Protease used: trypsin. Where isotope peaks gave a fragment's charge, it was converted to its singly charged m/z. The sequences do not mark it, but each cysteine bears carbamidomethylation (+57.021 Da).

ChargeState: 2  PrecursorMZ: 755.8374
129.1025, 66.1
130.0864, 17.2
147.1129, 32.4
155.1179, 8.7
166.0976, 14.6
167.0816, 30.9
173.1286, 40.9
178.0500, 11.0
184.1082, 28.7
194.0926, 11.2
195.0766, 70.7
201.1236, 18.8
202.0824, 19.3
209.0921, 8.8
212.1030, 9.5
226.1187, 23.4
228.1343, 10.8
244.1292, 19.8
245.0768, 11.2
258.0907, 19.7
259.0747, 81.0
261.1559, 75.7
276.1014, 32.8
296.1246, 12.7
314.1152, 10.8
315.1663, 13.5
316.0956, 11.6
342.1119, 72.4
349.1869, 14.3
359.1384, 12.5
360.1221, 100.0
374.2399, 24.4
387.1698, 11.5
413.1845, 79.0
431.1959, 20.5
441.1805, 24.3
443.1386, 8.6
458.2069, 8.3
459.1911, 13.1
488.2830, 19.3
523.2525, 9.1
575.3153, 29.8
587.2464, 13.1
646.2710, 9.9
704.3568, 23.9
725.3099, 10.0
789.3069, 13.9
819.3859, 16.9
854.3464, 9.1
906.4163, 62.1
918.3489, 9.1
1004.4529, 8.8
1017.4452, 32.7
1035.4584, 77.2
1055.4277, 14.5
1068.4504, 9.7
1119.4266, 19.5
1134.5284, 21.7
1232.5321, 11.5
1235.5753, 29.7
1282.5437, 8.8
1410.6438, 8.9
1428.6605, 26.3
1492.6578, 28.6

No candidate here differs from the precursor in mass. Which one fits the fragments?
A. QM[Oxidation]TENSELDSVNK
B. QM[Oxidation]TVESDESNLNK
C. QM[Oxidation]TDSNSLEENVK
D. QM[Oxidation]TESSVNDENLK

B; QM[Oxidation]TVESDESNLNK.

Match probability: 0.99
Identified fragments: 360.1221 b3-NH3 | 259.0747 b2-NH3 | 1035.4584 y9 | 261.1559 y2 | 129.1025 y1-H2O | 906.4163 y8 | 173.1286 int(TV-CO) | 276.1014 b2 | 1017.4452 y9-H2O | 147.1129 y1 | 575.3153 y5 | 1235.5753 y11 | 374.2399 y3 | 704.3568 y6 | 1134.5284 y10 | 244.1292 y2-NH3 | 258.0907 b2-H2O | 1119.4266 b10-H2O | 202.0824 int(SN) | 488.2830 y4 | 201.1236 int(TV) | 130.0864 y1-NH3 | 819.3859 y7 | 789.3069 b7-H2O | 315.1663 int(SNL) | 459.1911 b4-NH3 | 587.2464 b5-H2O | 359.1384 b3-H2O | 245.0768 int(DE) | 228.1343 int(NL) | 212.1030 b2-CH4SO | 918.3489 b8-H2O | 458.2069 b4-H2O